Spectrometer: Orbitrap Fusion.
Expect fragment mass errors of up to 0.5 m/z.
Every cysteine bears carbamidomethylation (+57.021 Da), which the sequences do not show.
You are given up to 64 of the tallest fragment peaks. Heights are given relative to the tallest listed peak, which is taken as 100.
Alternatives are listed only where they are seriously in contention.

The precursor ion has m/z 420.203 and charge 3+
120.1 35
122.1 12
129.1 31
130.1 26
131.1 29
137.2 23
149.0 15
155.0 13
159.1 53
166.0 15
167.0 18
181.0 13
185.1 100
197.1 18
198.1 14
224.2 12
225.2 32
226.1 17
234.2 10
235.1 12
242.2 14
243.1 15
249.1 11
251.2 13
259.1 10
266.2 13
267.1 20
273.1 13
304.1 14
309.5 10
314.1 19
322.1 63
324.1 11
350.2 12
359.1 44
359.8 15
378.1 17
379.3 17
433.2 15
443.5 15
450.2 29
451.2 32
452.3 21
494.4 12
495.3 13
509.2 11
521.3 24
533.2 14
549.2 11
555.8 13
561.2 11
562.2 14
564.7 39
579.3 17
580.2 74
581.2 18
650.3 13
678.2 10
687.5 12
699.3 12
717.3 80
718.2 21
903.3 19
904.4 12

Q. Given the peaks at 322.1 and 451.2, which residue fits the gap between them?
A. Subtraction gives 129.1, which matches the residue mass of glutamate (E) (129.0).

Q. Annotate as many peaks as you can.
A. y1 185.1, y2 322.1, y3 451.2, y4 580.2, y5 717.3, y5++ 359.1, y6 903.3, y7++ 509.2, b2 242.2, y1-H2O 167.0, y2-H2O 304.1, y3-H2O 433.2, imm. W 159.1, y4 M+1 581.2, y5 M+1 718.2, y6 M+1 904.4

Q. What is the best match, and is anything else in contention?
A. {"IQNWHEEHR[Label:13C(6)15N(4)]": "high"}

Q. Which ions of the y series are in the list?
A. y1, y2, y3, y4, y5, y6 and y7.

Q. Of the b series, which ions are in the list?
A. b2.

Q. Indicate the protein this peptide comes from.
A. Radixin (RDX, P35241), residues 172 to 180.

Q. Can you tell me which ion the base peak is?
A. For m/z 185.1, the assignment is y1: the last residue (R), charge 1+.